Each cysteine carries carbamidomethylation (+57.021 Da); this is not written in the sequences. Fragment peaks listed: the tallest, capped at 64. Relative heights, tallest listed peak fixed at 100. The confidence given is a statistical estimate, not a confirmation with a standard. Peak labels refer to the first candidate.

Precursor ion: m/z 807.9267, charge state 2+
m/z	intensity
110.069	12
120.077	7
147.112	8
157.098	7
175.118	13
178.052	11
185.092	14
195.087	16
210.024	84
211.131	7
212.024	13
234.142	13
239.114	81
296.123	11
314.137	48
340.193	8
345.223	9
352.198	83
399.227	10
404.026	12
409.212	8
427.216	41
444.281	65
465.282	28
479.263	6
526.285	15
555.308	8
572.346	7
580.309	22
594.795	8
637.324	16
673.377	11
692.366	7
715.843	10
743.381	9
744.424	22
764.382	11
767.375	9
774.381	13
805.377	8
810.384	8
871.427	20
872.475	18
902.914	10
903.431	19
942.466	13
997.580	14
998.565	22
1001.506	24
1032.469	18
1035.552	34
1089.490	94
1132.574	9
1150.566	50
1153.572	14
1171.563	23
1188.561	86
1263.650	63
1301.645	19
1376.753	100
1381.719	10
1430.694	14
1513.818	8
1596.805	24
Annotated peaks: y1 +K (147.112), y2 +S (234.142), y4 +PI (444.281), y5 +Q (572.346), y6 +T (673.377), y7 +A (744.424), y8 +Q (872.475), y9 +Y (1035.552), y10 +D (1150.566), y11 +I (1263.650), y12 +I (1376.753), y13 +H (1513.818), b2 +TH (239.114), b3 +I (352.198), b4 +I (465.282), b5 +D (580.309), b6 +Y (743.381), b7 +Q (871.427), b8 +A (942.466), b10 +TQ (1171.563), b12 +PI (1381.719), y5-NH3 (555.308), y10-H2O (1132.574), b7-H2O++ (427.216), b10-H2O (1153.572), int HIID (479.263), H immonium (110.069)
Proposed peptide: THIIDYQATQPISK (0.99)
Theoretical neutral mass: 1613.8413 Da; Error: -1.5 ppm; Explained intensity: 52%; Bond coverage: 12 of 13; Precursor neutral mass: 1613.839 Da; Residues whose order the peaks leave open: P11-I12

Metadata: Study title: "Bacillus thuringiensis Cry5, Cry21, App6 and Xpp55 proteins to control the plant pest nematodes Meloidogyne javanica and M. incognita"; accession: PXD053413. The sample was obtained from Bacillus thuringiensis. Protease for the digest: trypsin. Spectra from TripleTOF 6600.